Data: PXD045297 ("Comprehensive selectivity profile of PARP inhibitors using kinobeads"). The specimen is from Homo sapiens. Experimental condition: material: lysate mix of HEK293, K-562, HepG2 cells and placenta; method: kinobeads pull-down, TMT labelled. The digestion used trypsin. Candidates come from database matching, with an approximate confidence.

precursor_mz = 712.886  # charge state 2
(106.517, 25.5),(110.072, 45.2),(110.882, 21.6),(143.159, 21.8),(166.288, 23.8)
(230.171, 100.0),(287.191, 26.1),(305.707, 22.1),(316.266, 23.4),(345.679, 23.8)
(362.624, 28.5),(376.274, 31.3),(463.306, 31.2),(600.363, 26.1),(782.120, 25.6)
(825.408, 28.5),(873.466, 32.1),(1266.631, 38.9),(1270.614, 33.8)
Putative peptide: (+229.16)-GQHGSEHSK(+229.16) (secure, 99%)
Molecular formula: C54[13C]8H99N17[15N]2O19; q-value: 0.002; Taxon: Homo sapiens; Precursor neutral mass: 1423.757 Da; Stretches of unproven order: Q2-H3, G4-E6
Ion assignments: 376.274: y1 | 463.306: y2 | 600.363: y3 | 873.466: y6 | 287.191: b1 | 825.408: b6 | 110.072: immonium H | 230.171: tag ion